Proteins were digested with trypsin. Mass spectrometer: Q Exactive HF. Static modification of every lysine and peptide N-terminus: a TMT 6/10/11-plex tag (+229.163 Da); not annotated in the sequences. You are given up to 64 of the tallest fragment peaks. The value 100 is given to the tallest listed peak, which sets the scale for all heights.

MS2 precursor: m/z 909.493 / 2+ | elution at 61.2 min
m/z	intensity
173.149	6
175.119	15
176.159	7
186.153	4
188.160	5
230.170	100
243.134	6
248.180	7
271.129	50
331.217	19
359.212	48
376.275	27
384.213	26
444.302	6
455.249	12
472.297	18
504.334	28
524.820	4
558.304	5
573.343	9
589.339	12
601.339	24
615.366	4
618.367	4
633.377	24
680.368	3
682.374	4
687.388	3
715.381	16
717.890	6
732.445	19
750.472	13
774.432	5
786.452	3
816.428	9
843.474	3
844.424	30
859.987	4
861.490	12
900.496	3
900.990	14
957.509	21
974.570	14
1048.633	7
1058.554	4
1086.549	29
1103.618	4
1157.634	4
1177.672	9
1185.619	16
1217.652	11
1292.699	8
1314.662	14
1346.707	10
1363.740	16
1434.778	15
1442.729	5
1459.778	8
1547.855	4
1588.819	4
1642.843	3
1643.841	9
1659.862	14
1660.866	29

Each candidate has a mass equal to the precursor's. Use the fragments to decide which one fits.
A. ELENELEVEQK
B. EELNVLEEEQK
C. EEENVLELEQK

Which one? A, ELENELEVEQK. Tally of matched b and y ions: 20 for A, 12 for B and 9 for C.

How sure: 99%
Peaks accounted for:
ion	m/z
whole tag	230.170
b1	359.212
b5	844.424
b7	1086.549
y2	504.334
y1	376.275
y3	633.377
b3	601.339
b6	957.509
y4	732.445
a1	331.217
b2	472.297
b4	715.381
b8	1185.619
precursor-NH3(2+)	900.990
b9	1314.662
y6	974.570
y5	861.490
y8	1217.652
y9	1346.707
a5	816.428
a3	573.343
y10	1459.778
a2	444.302
int. LE	243.134
b10	1442.729
y7	1103.618
a7	1058.554
y3-H2O	615.366
a8	1157.634
precursor-H2O(2+)	900.496
y5-H2O	843.474
a4	687.388